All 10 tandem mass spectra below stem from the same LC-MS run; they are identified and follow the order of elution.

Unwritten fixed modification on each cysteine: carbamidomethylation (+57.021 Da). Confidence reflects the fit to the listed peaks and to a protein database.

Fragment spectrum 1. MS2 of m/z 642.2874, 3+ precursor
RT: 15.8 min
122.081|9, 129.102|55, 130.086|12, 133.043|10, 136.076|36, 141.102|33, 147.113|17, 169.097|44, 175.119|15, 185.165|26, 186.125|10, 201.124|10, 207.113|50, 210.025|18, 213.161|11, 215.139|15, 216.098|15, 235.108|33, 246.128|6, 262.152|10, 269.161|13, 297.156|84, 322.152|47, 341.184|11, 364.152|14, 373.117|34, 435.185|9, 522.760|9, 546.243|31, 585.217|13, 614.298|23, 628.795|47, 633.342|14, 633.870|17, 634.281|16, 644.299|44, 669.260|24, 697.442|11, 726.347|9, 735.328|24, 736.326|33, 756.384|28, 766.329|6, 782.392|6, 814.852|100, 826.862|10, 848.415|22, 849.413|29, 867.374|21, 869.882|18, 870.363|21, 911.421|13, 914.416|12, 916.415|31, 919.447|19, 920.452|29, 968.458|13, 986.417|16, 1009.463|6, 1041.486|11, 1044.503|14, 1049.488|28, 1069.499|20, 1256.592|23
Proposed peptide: PAQPCDPDKCLPPNCR (high, 99%)
Modifications: only the fixed ones | Chemical formula: C78H125N25O26S3 | Theoretical neutral mass: 1923.8390 Da | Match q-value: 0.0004 | Precursor neutral mass: 1923.840 Da
Annotation:
ion	m/z
y1 +R	175.119
y4 +PNC	546.243
y5^2 +P	322.152
y6 +L	756.384
y7 +C	916.415
y8 +K	1044.503
y8^2	522.760
y10 +PD	1256.592
y10^2	628.795
y13^2 +PCD	814.852
y15^2 +AQ	914.416
b2 +PA	169.097
b3 +Q	297.156
b6 +PCD	669.260
b7 +P	766.329
y14-H2O^2	869.882
y14-NH3^2	870.363
b15-NH3^2	867.374
a2	141.102
a3	269.161
int PDK	341.184
int PCD	373.117
int PDKCL	614.298
immonium C(cam)	133.043

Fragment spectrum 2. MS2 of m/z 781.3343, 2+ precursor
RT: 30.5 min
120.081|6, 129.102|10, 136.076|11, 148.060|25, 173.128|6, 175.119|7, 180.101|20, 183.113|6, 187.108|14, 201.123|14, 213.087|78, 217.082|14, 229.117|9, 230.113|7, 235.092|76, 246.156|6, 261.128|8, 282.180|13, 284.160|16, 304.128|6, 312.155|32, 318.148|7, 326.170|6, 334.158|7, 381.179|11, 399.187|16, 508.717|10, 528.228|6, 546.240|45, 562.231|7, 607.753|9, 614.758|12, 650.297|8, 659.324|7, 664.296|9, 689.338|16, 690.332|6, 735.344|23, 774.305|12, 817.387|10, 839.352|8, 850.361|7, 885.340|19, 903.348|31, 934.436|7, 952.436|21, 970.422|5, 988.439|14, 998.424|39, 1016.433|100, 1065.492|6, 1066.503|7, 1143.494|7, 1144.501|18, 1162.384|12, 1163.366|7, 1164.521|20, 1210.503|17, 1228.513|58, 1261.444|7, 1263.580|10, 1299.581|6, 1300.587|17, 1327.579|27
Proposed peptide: EEM(ox)RPDELPDVSE (high, 99%)
Modifications: oxidation on M3 | Chemical formula: C63H100N16O28S | Theoretical neutral mass: 1560.6614 Da | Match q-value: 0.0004 | Precursor neutral mass: 1560.654 Da
Annotation:
ion	m/z
y1 +E	148.060
y2 +S	235.092
y3 +V	334.158
y5 +PD	546.240
y6 +L	659.324
b4	562.231
b6 +PD	774.305
b7 +E	903.348
b8 +L	1016.433
b8^2	508.717
b10 +PD	1228.513
b10^2	614.758
b11 +V	1327.579
b11^2	664.296
y2-H2O	217.082
y5-H2O	528.228
b7-CH4SO	839.352
b7-H2O	885.340
b8-CH4SO	952.436
b8-H2O	998.424
b10-CH4SO	1164.521
b10-H2O	1210.503
b11-CH4SO	1263.580
a8	988.439
a11	1299.581
int VS	187.108
int PD	213.087
int PDV	312.155
int LPD	326.170
int PDVS	399.187

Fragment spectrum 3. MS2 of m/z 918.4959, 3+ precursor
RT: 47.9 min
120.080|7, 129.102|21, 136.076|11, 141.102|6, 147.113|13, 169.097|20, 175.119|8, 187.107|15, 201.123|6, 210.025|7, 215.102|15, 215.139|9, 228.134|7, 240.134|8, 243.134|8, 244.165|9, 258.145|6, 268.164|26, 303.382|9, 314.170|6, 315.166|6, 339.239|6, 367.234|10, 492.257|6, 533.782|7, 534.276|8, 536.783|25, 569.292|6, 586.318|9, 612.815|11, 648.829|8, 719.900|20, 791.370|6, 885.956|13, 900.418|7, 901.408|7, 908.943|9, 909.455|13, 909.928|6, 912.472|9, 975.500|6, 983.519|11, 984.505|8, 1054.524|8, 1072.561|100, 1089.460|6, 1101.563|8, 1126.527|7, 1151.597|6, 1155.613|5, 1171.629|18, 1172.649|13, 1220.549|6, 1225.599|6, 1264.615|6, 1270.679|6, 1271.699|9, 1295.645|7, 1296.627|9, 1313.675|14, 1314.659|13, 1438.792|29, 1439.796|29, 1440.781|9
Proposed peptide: DVVEKNQVATASAPAVVPSGDKIGEAAK isolated at M+2 (fairly high, 90%)
Modifications: none | Chemical formula: C118H199N33O42 | Theoretical neutral mass: 2750.4450 Da | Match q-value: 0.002 | Precursor neutral mass: 2752.466 Da (M+2 peak)
Annotation:
ion	m/z
y1 +K	147.113
y10	975.500
y11 +P	1072.561
y11^2	536.783
y12 +V	1171.629
y12^2	586.318
y13 +V	1270.679
y15 +PA	1438.792
y15^2	719.900
b2 +DV	215.102
b3 +V	314.170
b8	912.472
b9 +A	983.519
b9^2	492.257
b11 +TA	1155.613
b13 +SA	1313.675
y1-H2O	129.102
y2-NH3	201.123
b10-H2O^2	533.782
b10-NH3^2	534.276
b11-H2O^2	569.292
b12-NH3	1225.599
b12-H2O^2	612.815
b13-H2O	1295.645
b13-NH3	1296.627
b13-NH3^2	648.829
a2	187.107
int AP-CO	141.102
int AP	169.097
int QV	228.134
int APA	240.134
int EK	258.145
int PAV	268.164
int PAVV	367.234
y15 isotope	1439.796

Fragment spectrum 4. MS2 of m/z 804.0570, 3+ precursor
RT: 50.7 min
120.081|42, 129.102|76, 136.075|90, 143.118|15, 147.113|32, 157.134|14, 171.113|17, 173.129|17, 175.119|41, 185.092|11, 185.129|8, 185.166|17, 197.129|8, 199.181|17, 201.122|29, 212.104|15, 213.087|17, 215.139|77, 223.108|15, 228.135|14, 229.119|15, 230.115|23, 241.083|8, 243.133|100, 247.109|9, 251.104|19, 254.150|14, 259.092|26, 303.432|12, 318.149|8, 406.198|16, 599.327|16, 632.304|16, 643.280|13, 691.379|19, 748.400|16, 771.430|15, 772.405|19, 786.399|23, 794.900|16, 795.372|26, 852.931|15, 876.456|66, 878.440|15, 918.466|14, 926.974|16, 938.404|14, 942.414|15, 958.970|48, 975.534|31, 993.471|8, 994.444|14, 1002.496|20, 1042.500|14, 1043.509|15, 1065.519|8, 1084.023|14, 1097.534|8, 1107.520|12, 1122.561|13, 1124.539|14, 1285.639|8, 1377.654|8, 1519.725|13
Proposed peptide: LEYSPDGKYAYM(ox)VAGGPQTFAK isolated at M+1 (high, 99%)
Modifications: oxidation on M12 | Chemical formula: C110H161N25O34S | Theoretical neutral mass: 2408.1358 Da | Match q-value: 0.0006 | Precursor neutral mass: 2409.149 Da (M+1 peak)
Annotation:
ion	m/z
y1 +K	147.113
y6	691.379
y7 +G	748.400
y9 +AG	876.456
y10 +V	975.534
y11 +M(ox)	1122.561
y12 +Y	1285.639
y14 +YA	1519.725
y16^2 +GK	852.931
y18^2 +PD	958.970
y19^2 +S	1002.496
y20^2 +Y	1084.023
b2 +LE	243.133
b3 +Y	406.198
b10	1124.539
y1-H2O	129.102
y2-NH3	201.122
y19-H2O^2	993.471
b10-NH3	1107.520
a2	215.139
int VA-CO	143.118
int VA	171.113
int SP	185.092
int GGP	212.104
int PD	213.087
int YS-CO	223.108
int VAG	228.135
int QT	230.115
int M(ox)V	247.109
int YS	251.104
int M(ox)VA	318.149
int PDGKYA	632.304
immonium F	120.081
immonium Y	136.075

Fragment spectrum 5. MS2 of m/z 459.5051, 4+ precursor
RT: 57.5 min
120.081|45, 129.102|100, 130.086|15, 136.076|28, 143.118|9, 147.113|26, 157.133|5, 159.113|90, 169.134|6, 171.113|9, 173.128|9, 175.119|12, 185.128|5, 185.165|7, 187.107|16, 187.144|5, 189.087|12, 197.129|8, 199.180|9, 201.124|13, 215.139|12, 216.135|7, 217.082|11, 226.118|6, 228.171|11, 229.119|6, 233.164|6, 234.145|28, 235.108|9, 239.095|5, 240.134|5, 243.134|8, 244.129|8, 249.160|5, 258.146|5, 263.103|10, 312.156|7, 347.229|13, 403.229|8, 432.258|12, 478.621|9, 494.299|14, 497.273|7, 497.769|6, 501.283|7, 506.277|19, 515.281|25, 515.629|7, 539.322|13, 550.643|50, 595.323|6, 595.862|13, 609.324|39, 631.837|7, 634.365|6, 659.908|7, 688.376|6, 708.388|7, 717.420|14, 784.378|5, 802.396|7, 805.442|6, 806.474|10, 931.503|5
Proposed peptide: VKLGKGEESTPVDFISK isolated at M+1 (high, 99%)
Modifications: none | Chemical formula: C82H136N20O27 | Theoretical neutral mass: 1832.9884 Da | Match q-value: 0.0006 | Source protein: Sorting nexin-2 (SNX2, A0A2B4SIB3) | Precursor neutral mass: 1833.991 Da (M+1 peak)
Annotation:
ion	m/z
y1 +K	147.113
y2 +S	234.145
y3 +I	347.229
y4 +F	494.299
y5 +D	609.324
y6 +V	708.388
y7 +P	805.442
y7^2	403.229
y9^2 +ST	497.273
b2 +VK	228.171
b10^2	515.281
y1-H2O	129.102
y1-NH3	130.086
y2-H2O	216.135
b10-H2O^2	506.277
int PVD	312.156
immonium F	120.081

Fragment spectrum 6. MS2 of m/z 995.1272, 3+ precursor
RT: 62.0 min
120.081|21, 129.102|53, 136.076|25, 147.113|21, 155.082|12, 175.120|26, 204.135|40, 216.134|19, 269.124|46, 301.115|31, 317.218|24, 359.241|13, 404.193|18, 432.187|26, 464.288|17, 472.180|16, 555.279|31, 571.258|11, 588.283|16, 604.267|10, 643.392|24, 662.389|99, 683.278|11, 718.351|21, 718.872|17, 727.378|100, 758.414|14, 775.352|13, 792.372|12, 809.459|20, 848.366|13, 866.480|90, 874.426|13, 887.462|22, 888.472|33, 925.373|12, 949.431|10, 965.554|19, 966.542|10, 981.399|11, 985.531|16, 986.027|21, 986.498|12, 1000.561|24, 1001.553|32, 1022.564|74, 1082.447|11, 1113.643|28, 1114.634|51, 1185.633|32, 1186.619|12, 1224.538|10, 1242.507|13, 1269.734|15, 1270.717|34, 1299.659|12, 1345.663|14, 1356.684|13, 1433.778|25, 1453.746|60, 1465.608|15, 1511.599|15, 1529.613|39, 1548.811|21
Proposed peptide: DGQFSM(ox)KDSTETGEPGNYGVGFPTFLGK isolated at M+1 (high, 99%)
Modifications: oxidation on M6 | Chemical formula: C131H192N32O46S | Theoretical neutral mass: 2981.3389 Da | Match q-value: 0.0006 | Precursor neutral mass: 2982.360 Da (M+1 peak)
Annotation:
ion	m/z
y1 +K	147.113
y2 +G	204.135
y3 +L	317.218
y4 +F	464.288
y6 +PT	662.389
y7 +F	809.459
y8 +G	866.480
y9 +V	965.554
y10 +G	1022.564
y11 +Y	1185.633
y12 +N	1299.659
y13 +G	1356.684
y14 +P	1453.746
y14^2	727.378
b3 +DGQ	301.115
b8	925.373
b11 +STE	1242.507
b14 +TGE	1529.613
y1-H2O	129.102
y14-NH3^2	718.872
b14-CH4SO	1465.608
b14-H2O	1511.599
int PG	155.082
int PGN	269.124
int PGNY	432.187
int PGNYGV	588.283
immonium F	120.081
immonium Y	136.076

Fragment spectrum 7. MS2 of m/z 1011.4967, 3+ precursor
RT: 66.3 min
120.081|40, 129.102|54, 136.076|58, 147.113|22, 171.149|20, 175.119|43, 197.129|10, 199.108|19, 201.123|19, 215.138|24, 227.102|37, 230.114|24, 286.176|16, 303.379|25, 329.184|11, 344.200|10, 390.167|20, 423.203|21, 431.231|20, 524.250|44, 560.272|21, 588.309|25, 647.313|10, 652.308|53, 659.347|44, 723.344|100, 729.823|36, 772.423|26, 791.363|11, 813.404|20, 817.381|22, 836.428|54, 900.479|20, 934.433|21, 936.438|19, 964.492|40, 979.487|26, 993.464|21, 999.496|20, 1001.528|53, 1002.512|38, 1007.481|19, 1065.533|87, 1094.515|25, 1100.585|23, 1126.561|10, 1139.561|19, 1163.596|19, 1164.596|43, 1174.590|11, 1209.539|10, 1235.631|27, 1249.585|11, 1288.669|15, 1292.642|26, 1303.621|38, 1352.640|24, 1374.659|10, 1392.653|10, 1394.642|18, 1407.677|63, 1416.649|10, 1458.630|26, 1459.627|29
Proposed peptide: VVDPFKASYGVEDPEYAVTQLAQTTM(ox)R isolated at M+1 (high, 99%)
Modifications: oxidation on M26 | Chemical formula: C134H207N33O45S | Theoretical neutral mass: 3030.4645 Da | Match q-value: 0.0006 | Source protein: Stomatin-like protein 2, mitochondrial (STOML2, A0A2B4RTG1) | Precursor neutral mass: 3031.468 Da (M+1 peak)
Annotation:
ion	m/z
y1 +R	175.119
y3 +TM(ox)	423.203
y4 +T	524.250
y5 +Q	652.308
y6 +A	723.344
y7 +L	836.428
y8 +Q	964.492
y9 +T	1065.533
y10 +V	1164.596
y11 +A	1235.631
y19^2	1094.515
b11	1163.596
b12 +E	1292.642
b13 +D	1407.677
b15^2 +PE	817.381
b17^2 +YA	934.433
y5-CH4SO	588.309
y6-CH4SO	659.347
y9-CH4SO	1001.528
a2	171.149
a3	286.176
int PE-CO	199.108
int VT	201.123
int PE	227.102
int TQ	230.114
int VTQ	329.184
int PEY	390.167
int PEYAV	560.272
immonium F	120.081
immonium Y	136.076

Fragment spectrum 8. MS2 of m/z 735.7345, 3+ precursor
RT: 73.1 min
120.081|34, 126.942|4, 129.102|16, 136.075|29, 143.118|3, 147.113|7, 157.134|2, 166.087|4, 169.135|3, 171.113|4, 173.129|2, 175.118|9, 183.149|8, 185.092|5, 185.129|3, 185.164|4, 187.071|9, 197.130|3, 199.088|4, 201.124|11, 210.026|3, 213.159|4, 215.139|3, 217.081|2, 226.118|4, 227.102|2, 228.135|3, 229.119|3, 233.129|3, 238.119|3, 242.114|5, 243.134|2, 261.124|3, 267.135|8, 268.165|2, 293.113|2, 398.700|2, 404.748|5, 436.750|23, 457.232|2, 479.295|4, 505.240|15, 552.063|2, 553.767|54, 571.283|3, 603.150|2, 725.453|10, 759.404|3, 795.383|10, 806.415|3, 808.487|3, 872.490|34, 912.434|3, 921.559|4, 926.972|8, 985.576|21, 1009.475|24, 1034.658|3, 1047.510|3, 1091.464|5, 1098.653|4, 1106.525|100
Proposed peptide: IGLKELAM(ox)ILPPEENFFAR isolated at M+1 (fairly high, 90%)
Modifications: oxidation on M8 | Chemical formula: C102H162N24O28S | Theoretical neutral mass: 2203.1711 Da | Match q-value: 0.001 | Precursor neutral mass: 2204.182 Da (M+1 peak)
Annotation:
ion	m/z
y1 +R	175.118
y8	1009.475
y8^2	505.240
y9 +P	1106.525
y9^2	553.767
b2 +IG	171.113
b7	725.453
b8 +M(ox)	872.490
b8^2	436.750
b9 +I	985.576
b10 +L	1098.653
b8-CH4SO	808.487
b10-CH4SO	1034.658
a2	143.118
int LA-CO	157.134
int LA	185.129
int EL-CO	215.139
int PE	227.102
int EL	243.134
immonium F	120.081

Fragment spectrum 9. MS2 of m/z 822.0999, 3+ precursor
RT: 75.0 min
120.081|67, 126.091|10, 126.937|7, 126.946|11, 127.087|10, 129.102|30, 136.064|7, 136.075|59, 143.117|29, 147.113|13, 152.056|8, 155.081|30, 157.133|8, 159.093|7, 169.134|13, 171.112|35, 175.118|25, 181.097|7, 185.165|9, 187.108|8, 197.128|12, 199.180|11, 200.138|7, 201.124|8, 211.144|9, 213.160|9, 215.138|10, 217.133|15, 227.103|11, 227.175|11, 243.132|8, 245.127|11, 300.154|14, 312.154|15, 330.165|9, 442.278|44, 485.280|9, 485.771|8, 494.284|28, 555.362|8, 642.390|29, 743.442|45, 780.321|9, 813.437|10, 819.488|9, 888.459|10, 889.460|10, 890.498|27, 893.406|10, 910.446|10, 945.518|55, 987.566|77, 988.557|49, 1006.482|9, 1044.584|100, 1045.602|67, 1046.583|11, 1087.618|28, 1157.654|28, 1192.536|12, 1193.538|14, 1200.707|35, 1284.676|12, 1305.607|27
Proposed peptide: GLEIGM(ox)AHGYFLIGPFTSLGPLR isolated at M+2 (fairly high, 95%); GLEIGMAH(ox)GYFLIGPFTSLGPLR isolated at M+2 (very low, 5%)
Localization is not certain.
Modifications: oxidation on M6 | Chemical formula: C115H176N28O30S | Theoretical neutral mass: 2461.2828 Da | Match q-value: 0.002 | Precursor neutral mass: 2463.278 Da (M+2 peak)
Annotation under the best match:
ion	m/z
y1 +R	175.118
y4 +GPL	442.278
y5 +L	555.362
y6 +S	642.390
y7 +T	743.442
y8 +F	890.498
y9 +P	987.566
y9^2	494.284
y10 +G	1044.584
y11 +I	1157.654
b2 +GL	171.112
b3 +E	300.154
b11	1192.536
b12 +L	1305.607
y9-H2O^2	485.280
y9-NH3^2	485.771
a2	143.117
int GP-CO	127.087
int GP	155.081
int LI-CO	199.180
int SL	201.124
int PL	211.144
int LE-CO	215.138
int PF-CO	217.133
int LI	227.175
int LE	243.132
int PF	245.127
immonium F	120.081
immonium Y	136.075
b11 isotope	1193.538

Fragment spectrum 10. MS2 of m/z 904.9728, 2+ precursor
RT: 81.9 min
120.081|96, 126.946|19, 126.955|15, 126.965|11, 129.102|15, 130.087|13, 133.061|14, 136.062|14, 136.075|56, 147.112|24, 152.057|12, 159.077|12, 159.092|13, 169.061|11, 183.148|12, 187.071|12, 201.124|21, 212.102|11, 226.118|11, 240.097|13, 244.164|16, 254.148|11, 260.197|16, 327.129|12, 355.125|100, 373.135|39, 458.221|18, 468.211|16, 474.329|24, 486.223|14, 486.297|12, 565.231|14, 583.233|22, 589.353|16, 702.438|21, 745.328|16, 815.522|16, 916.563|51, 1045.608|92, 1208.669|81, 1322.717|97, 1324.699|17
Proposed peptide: EGADLNYETLLDTLLK isolated at M+1 (high, 99%)
Modifications: none | Chemical formula: C80H130N18O29 | Theoretical neutral mass: 1806.9251 Da | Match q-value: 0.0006 | Precursor neutral mass: 1807.931 Da (M+1 peak)
Annotation:
ion	m/z
y1 +K	147.112
y2 +L	260.197
y4 +TL	474.329
y5 +D	589.353
y6 +L	702.438
y7 +L	815.522
y8 +T	916.563
y9 +E	1045.608
y10 +Y	1208.669
y11 +N	1322.717
b2 +EG	187.071
b4 +AD	373.135
b5 +L	486.223
y1-H2O	129.102
y1-NH3	130.087
b2-H2O	169.061
b3-H2O	240.097
b4-H2O	355.125
b5-H2O	468.211
b6-NH3	583.233
a2	159.077
a5	458.221
immonium Y	136.075

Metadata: The proteins were cleaved with trypsin. Fragmentation was carried out by HCD.